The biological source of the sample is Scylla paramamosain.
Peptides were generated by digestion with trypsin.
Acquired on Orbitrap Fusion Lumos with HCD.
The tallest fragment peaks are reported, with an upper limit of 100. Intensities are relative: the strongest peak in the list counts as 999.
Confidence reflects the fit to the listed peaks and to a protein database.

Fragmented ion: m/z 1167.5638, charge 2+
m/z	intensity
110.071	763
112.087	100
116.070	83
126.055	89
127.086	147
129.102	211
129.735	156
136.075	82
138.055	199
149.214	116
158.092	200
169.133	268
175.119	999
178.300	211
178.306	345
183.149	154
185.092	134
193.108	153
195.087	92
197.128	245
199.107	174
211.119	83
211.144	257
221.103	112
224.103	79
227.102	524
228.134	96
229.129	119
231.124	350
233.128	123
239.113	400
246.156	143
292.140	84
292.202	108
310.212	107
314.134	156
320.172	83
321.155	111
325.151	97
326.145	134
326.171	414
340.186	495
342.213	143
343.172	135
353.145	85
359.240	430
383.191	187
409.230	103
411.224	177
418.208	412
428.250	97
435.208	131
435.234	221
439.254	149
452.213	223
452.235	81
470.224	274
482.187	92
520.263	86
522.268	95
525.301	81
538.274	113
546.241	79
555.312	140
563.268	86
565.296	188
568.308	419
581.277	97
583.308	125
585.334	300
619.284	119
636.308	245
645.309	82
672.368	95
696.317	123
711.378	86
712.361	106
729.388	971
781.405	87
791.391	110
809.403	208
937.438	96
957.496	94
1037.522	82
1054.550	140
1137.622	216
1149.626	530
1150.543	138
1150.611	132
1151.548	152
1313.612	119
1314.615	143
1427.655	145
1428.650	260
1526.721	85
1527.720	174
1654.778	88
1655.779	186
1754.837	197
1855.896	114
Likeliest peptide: GNK(carb)HTVQVNYGGVATENSPYR [80%]; or (carb)-GNKHTVQVNYGGVATENSPYR [5%]
Neutral mass: 2333.113 Da
Peak identities, taking the likeliest candidate:
110.071: immonium H
112.087: immonium R-NH3
136.075: immonium Y
158.092: y1-NH3
175.119: y1
228.134: int. GVA
320.172: y2-H2O
321.155: y2-NH3
326.145: b3-NH3
343.172: b3
418.208: y3-NH3
428.250: int. TVQV
435.234: y3
522.268: y4
563.268: b5-H2O
581.277: b5
619.284: y5-NH3
636.308: y5
937.438: y8
1150.543: y11
1151.548: y11 13C
1313.612: y12
1314.615: y12 13C
1427.655: y13
1526.721: y14
1654.778: y15